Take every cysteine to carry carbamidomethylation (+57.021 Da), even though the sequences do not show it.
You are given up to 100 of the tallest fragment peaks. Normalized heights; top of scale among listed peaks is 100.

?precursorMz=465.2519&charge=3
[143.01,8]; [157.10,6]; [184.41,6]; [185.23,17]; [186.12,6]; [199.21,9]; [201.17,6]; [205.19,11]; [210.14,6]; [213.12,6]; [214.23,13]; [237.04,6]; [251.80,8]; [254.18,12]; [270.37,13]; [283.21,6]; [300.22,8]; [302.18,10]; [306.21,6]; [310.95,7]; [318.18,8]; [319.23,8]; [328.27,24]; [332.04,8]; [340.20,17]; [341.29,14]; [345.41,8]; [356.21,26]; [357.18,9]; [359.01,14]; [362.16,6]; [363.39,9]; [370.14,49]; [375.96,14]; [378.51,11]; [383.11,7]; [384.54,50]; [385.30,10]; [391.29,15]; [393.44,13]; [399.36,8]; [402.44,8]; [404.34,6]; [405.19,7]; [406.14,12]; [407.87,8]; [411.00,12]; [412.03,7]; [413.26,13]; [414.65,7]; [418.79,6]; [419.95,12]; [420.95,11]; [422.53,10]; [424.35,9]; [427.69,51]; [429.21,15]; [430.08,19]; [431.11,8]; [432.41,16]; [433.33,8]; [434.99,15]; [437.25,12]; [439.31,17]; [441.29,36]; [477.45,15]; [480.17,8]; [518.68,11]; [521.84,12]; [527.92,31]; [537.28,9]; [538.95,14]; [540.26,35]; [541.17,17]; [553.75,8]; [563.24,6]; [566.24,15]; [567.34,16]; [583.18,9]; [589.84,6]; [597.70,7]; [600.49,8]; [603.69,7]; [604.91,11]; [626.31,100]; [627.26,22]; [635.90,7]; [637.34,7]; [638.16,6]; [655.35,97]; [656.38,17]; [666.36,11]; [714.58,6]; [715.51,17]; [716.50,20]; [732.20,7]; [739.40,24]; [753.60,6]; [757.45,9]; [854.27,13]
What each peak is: 254.18 = b2, 328.27 = y6^2, 340.20 = y3, 370.14 = b7^2, 384.54 = y7^2, 427.69 = b8^2, 441.29 = y4, 477.45 = b9^2, 527.92 = b10^2, 537.28 = b5-18, 540.26 = y5, 626.31 = b6, 627.26 = b6 isotope, 637.34 = y6-18, 655.35 = y6, 656.38 = y6 isotope, 739.40 = b7
Putative peptide: RPVSN[Deamidated]AIDVTALH (confidence 0.95)
Modified residues: deamidation on N5
Chemical formula: C60H100N18O20
Precursor error: -1.6 ppm
Matched intensity: 41%
Cleavages seen: 6 of 12
Protein: Lipoprotein (MXAN_6577, Q1CY24)
Location: 526-538
Precursor neutral mass: 1392.734 Da
Stretches of unproven order: R1-P2, V3-A6, A11-H13

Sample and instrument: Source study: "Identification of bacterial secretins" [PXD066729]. Cell envelopes isolated by mechanical breakage and differential centrifugation, Triton X-100 autolysis, ultracentrifugation, CsCl and sucrose gradients; nozzle-enriched fractions or SDS-PAGE bands trypsin-digested; label-free LC-MS/MS on Orbitrap Elite. Sample conditions: organism: Microcoleus autumnalis (Phormidium autumnale); material: cell envelope. Protein digestion was performed with trypsin. Instrument: LTQ Orbitrap Elite, CID. Fragments were measured at unit resolution, so match them within 0.5 m/z.